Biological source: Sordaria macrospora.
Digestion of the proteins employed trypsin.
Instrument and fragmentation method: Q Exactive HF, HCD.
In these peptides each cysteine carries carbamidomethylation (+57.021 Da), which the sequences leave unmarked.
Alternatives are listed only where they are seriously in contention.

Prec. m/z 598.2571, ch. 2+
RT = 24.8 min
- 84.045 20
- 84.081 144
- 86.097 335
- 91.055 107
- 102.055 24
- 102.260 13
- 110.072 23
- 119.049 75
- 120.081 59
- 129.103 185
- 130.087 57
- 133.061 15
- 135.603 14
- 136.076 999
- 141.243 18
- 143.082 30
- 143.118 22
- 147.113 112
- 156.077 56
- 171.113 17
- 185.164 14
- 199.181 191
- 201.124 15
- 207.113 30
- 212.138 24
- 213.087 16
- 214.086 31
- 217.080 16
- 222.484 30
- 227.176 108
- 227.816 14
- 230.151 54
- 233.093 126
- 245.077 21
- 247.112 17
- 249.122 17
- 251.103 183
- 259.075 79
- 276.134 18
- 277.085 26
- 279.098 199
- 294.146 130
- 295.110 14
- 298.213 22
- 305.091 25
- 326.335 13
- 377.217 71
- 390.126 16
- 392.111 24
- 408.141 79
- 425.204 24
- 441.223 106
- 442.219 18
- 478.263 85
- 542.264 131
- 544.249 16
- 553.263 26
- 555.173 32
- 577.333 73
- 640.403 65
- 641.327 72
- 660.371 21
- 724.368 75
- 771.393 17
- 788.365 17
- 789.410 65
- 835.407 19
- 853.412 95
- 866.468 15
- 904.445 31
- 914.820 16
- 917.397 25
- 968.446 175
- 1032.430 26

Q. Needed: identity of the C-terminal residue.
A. Lysine [K].

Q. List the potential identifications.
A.
#1 YDEM(+15.99)VTFM(+15.99)K (near certain)

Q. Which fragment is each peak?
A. 136.08 -> imm Y, 279.10 -> b2, 129.10 -> y1-H2O, 251.10 -> a2, 84.08 -> imm K-NH3, 542.26 -> y4, 294.15 -> y2, 147.11 -> y1, 441.22 -> y3, 853.41 -> y7-CH4SO, 478.26 -> y4-CH4SO, 259.08 -> EM(+15.99)-H2O internal, 408.14 -> b3, 724.37 -> y6-CH4SO, 577.33 -> y5-CH4SO, 641.33 -> y5, 377.22 -> y3-CH4SO, 120.08 -> imm F, 130.09 -> y1-NH3, 230.15 -> y2-CH4SO, 555.17 -> b4, 1032.43 -> y8, 277.09 -> EM(+15.99) internal, 917.40 -> y7, 102.06 -> imm E, 392.11 -> DEM(+15.99) internal, 245.08 -> DE internal, 84.05 -> imm E-H2O, 276.13 -> y2-H2O, 249.12 -> TF internal, 247.11 -> M(+15.99)V internal, 788.37 -> y6, 217.08 -> DE-CO internal, 390.13 -> b3-H2O, 201.12 -> VT internal, 295.11 -> FM(+15.99) internal

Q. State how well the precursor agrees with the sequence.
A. The calculated m/z comes out at 598.2541, for an error of +5.0 ppm.

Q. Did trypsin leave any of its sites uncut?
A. No, none.

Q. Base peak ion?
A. That peak, m/z 136.076, is imm Y: the immonium ion of tyrosine.

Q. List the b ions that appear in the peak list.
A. b2, b3 and b4.